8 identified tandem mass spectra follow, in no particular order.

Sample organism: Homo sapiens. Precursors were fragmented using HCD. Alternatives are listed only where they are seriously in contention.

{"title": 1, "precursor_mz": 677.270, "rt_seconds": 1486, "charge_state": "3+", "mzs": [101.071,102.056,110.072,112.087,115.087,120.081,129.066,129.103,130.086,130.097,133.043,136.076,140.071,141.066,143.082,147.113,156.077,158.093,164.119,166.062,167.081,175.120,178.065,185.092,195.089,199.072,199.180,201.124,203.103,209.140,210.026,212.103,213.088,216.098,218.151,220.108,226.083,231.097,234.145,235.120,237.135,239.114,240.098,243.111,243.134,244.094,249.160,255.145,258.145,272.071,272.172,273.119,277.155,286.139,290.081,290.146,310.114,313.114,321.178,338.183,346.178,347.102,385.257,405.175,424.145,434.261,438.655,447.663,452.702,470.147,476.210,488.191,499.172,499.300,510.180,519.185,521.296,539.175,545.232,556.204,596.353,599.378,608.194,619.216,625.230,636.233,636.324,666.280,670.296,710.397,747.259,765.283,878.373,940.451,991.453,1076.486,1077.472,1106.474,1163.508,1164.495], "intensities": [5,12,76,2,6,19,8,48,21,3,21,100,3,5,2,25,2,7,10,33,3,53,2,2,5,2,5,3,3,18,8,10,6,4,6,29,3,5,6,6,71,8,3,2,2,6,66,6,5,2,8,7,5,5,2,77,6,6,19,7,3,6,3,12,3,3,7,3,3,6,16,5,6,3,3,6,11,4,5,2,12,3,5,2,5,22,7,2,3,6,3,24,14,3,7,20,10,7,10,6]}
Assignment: [Acetyl]-HTEC[Carbamidomethyl]C[Carbamidomethyl]HGDLLEC[Carbamidomethyl]ADDR
Probability: 0.90
Neutral mass: 2028.788 Da
Peak annotations:
E immonium: 102.056
H immonium: 110.072
R-NH3 immonium: 112.087
C(cam) immonium: 133.043
b2 2+: 141.066
y1-NH3: 158.093
y1: 175.120
y2-NH3: 273.119
internal-GDL: 286.139
y2: 290.146
y5-NH3 2+: 310.114
internal-C[Carbamidomethyl]AD: 347.102
y3: 405.175
internal-C[Carbamidomethyl]HGD: 470.147
y4: 476.210
y9-NH3 2+: 545.232
y5-NH3: 619.216
y5: 636.233
y6: 765.283
y7: 878.373
y8: 991.453
y9: 1106.474
y10: 1163.508

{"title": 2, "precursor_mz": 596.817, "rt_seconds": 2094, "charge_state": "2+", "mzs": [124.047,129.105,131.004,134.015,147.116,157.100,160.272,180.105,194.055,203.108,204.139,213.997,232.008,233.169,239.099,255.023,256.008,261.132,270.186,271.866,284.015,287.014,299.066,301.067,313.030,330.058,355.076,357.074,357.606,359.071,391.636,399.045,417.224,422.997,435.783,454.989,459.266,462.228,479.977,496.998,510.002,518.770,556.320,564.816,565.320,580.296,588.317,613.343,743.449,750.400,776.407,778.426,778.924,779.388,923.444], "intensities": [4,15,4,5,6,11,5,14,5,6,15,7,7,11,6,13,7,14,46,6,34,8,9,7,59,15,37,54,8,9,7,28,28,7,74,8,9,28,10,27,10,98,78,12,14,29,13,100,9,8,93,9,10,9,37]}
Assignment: [Carbamyl]-LLFYGPPGTGK
Probability: 0.90
Neutral mass: 1191.619 Da
Peak annotations:
a1: 129.105
y1: 147.116
b1: 157.100
y2: 204.139
b2: 270.186
y5: 459.266
y6: 556.320
p-NH3 2+: 588.317
y7: 613.343
y8: 776.407

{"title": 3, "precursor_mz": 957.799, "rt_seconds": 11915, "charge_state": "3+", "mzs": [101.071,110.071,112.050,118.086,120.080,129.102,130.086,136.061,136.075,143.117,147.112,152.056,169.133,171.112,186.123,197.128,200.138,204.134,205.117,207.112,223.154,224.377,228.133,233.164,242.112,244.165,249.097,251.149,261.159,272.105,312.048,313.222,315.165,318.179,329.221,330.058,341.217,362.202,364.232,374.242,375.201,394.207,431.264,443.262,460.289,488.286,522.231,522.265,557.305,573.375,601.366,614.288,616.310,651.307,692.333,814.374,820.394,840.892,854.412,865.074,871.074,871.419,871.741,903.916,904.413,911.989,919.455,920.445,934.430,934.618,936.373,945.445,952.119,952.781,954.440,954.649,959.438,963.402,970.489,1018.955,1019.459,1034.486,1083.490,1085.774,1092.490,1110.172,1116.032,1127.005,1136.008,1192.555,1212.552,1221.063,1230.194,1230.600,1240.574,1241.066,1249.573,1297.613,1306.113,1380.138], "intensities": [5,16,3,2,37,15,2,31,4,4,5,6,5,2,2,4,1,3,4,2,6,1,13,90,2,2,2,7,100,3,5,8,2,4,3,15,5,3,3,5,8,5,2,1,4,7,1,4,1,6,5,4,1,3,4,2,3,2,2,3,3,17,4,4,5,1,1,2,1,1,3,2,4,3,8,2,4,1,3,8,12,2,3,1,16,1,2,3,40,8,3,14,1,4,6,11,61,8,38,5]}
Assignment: LFIGGLSFETTDESLRSHFEQ[Deamidated]WGTL
Probability: 0.90
Neutral mass: 2870.375 Da
Peak annotations:
H immonium: 110.071
F immonium: 120.080
internal-IG-CO: 143.117
internal-IG: 171.112
internal-IGG: 228.133
a2: 233.164
b2: 261.159
internal-GGLS: 315.165
internal-FIG: 318.179
internal-IGGL: 341.217
b3: 374.242
internal-FIGG: 375.201
b4: 431.264
a5: 460.289
b5: 488.286
a6: 573.375
b6: 601.366
y23 3+: 871.074
y15 2+: 903.916
y15 2+ iso1: 904.413
y16-H2O 2+: 945.445
p-NH3 3+: 952.119
y16 2+: 954.440
y17 2+: 1018.955
y17 2+ iso1: 1019.459
y18-H2O 2+: 1083.490
y18 2+: 1092.490
y19-H2O 2+: 1127.005
y19 2+: 1136.008
y20 2+: 1192.555
y21-NH3 2+: 1212.552
y21 2+: 1221.063
y22-H2O 2+: 1240.574
y22-NH3 2+: 1241.066
y22 2+: 1249.573
y23-NH3 2+: 1297.613
y23 2+: 1306.113

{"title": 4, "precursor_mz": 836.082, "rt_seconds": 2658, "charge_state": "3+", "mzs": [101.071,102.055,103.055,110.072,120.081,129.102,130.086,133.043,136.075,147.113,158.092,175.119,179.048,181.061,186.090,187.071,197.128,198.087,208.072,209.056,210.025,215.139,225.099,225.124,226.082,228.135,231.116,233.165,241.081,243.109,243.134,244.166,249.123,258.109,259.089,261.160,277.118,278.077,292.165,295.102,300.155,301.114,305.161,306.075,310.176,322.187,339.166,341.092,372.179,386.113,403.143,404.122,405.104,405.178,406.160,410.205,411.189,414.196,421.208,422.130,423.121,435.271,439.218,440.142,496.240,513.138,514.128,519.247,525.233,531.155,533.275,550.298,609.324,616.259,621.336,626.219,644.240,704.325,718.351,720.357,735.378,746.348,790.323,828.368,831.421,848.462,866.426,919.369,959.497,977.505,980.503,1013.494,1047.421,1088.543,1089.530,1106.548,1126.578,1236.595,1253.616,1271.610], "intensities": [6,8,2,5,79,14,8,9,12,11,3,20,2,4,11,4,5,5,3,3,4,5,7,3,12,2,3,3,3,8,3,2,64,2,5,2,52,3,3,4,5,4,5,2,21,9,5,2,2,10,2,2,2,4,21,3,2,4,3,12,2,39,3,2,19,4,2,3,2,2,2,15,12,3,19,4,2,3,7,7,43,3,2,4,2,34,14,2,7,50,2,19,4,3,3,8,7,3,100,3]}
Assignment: [Acetyl]-DFYTSITRARFEELNADLFR
Probability: 0.98
Neutral mass: 2505.224 Da
Peak annotations:
E immonium: 102.055
F immonium: 120.081
Y immonium: 136.075
y1-NH3: 158.092
y1: 175.119
internal-AD: 187.071
internal-IT-H2O: 197.128
internal-IT: 215.139
internal-EL-H2O: 225.124
internal-LN: 228.135
internal-LF-CO: 233.165
internal-EL: 243.134
internal-LF: 261.160
a2: 277.118
internal-ADL: 300.155
internal-NAD: 301.114
y2-NH3: 305.161
y2: 322.187
internal-EEL: 372.179
internal-FEE: 406.160
internal-LNAD: 414.196
y3: 435.271
internal-FEEL: 519.247
y4-NH3: 533.275
y4: 550.298
y5: 621.336
y6-NH3: 718.351
y6: 735.378
y7: 848.462
y8-H2O: 959.497
y8: 977.505
y9-H2O: 1088.543
y9-NH3: 1089.530
y9: 1106.548
b10-NH3: 1236.595
b10: 1253.616

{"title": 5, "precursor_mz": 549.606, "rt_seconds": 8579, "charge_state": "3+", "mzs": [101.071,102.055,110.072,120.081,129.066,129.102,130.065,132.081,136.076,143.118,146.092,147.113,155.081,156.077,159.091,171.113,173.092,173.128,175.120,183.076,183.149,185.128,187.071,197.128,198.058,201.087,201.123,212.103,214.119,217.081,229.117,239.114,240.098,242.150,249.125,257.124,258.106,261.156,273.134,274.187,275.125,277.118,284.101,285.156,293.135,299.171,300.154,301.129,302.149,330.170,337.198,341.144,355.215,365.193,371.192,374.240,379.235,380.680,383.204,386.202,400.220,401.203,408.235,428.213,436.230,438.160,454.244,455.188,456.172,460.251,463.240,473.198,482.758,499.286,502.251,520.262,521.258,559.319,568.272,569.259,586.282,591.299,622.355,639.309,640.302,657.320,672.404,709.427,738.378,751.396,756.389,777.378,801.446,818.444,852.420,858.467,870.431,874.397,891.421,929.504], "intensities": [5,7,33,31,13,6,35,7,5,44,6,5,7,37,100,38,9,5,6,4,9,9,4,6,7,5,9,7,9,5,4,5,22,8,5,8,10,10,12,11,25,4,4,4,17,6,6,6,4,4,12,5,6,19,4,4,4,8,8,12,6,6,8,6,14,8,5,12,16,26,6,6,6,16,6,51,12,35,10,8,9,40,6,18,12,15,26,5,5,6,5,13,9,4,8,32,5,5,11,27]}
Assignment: QQTDIAVNWAGGLHH
Probability: 0.99
Neutral mass: 1645.796 Da
Peak annotations:
a1: 101.071
H immonium: 110.072
y1: 156.077
W immonium: 159.091
b2-H2O: 239.114
b2-NH3: 240.098
b2: 257.124
y2-H2O: 275.125
internal-AVN: 285.156
y2: 293.135
internal-AGGL: 299.171
internal-DIA: 300.154
b3-NH3: 341.144
internal-GGLH: 365.193
internal-TDIA: 401.203
b4-H2O: 455.188
b4-NH3: 456.172
y4: 463.240
b4: 473.198
y5: 520.262
b5-H2O: 568.272
b5-NH3: 569.259
b5: 586.282
y6: 591.299
b6-H2O: 639.309
b6: 657.320
b7-H2O: 738.378
b7: 756.389
y7: 777.378
b8-H2O: 852.420
b8: 870.431
y8-NH3: 874.397
y8: 891.421

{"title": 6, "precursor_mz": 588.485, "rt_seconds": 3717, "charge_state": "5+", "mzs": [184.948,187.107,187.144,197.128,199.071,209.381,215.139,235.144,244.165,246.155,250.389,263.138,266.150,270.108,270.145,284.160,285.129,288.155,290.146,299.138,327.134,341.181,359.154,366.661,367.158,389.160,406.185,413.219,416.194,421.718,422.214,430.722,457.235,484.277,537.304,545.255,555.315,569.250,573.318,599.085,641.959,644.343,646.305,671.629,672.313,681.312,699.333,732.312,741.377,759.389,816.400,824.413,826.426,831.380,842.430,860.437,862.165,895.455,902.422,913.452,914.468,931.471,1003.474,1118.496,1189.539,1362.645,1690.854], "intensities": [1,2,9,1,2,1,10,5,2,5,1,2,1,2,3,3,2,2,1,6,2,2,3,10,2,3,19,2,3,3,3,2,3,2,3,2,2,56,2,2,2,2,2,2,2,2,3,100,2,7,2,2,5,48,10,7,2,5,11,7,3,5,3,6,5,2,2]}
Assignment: [Acetyl]-DTSKNQFSLKLSSVTAADTAVYYC[Carbamidomethyl]AR
Probability: 0.85
Neutral mass: 2937.389 Da
Peak annotations:
internal-SV: 187.107
internal-VY-CO: 235.144
y2: 246.155
internal-VY: 263.138
internal-LSS-H2O: 270.145
y4 2+: 285.129
internal-LSS: 288.155
internal-YY-CO: 299.138
internal-YY: 327.134
internal-TAAD: 359.154
y5 2+: 366.661
y3-NH3: 389.160
y3: 406.185
y6 2+: 416.194
y4: 569.250
y12-H2O 2+: 672.313
y12 2+: 681.312
y5: 732.312
y6: 831.380
y7: 902.422
y8: 1003.474
y9: 1118.496
y10: 1189.539

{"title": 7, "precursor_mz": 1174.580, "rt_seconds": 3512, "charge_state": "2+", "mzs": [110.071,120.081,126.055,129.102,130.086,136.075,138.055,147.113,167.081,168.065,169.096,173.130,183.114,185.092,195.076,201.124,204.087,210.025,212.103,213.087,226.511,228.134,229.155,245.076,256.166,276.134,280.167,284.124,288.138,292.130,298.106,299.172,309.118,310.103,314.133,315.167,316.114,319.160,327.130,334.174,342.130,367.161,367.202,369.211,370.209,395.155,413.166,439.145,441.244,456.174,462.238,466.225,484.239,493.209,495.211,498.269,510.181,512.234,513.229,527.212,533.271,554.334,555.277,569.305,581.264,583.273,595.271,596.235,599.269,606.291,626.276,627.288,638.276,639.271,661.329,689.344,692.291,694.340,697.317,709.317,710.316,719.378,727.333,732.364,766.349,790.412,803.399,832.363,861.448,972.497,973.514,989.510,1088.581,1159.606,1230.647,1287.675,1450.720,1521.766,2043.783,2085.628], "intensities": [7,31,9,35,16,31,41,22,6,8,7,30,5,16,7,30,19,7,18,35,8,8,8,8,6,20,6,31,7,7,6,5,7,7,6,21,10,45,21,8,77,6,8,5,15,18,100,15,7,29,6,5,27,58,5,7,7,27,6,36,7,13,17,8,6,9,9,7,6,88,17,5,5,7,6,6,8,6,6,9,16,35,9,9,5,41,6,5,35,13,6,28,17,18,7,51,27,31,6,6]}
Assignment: SINPDEAVAYGAAVQAAILSGDKS selected as M+1
Probability: 0.85
Neutral mass: 2347.145 Da (M+1 peak)
Peak annotations:
Y immonium: 136.075
a2: 173.130
b2-H2O: 183.114
b2: 201.124
b3: 315.167
y6: 606.291
b6-H2O: 638.276
b6-NH3: 639.271
b7-H2O: 709.317
b7-H2O iso1: 710.316
y7: 719.378
b7: 727.333
y8: 790.412
y9: 861.448
y10-NH3: 972.497
y10: 989.510
y11: 1088.581
y12: 1159.606
y13: 1230.647
y14: 1287.675
y15: 1450.720
y16: 1521.766

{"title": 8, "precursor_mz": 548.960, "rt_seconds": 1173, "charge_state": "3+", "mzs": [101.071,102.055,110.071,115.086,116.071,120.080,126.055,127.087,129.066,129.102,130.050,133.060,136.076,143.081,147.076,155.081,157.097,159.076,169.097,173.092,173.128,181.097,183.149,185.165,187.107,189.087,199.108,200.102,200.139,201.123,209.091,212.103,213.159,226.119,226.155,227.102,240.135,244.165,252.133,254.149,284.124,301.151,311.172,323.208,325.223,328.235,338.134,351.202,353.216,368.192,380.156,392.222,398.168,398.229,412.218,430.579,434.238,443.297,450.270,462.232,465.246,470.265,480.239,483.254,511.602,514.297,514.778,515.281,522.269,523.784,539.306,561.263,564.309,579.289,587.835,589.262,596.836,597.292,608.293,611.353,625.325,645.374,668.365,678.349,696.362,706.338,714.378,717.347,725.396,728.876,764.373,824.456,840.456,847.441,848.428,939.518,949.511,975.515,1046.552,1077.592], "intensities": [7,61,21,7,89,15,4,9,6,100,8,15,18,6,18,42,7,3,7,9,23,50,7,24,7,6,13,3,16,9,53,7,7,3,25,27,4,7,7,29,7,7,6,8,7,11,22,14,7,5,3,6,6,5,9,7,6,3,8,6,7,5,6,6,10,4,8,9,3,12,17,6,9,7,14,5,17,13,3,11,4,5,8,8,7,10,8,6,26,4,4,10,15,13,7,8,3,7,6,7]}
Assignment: EPEPPGVVGGPGEKAKP
Probability: 0.99
Neutral mass: 1643.858 Da
Peak annotations:
a1: 102.055
y1: 116.071
a2: 199.108
b2-H2O: 209.091
internal-GGP: 212.103
y2-H2O: 226.155
b2: 227.102
y2: 244.165
internal-PPG: 252.133
internal-PGV: 254.149
internal-PGE: 284.124
internal-VGGP: 311.172
internal-KAK: 328.235
b3-H2O: 338.134
internal-PPGV: 351.202
internal-PGVV: 353.216
y8 2+: 392.222
y9-NH3 2+: 412.218
y14 3+: 430.579
y4: 443.297
internal-PPGVV: 450.270
y10 2+: 470.265
internal-PGEKA: 483.254
y12-H2O 2+: 539.306
y13-H2O 2+: 587.835
b6-H2O: 589.262
y13 2+: 596.836
y6-H2O: 611.353
b7: 706.338
y9: 840.456
y10: 939.518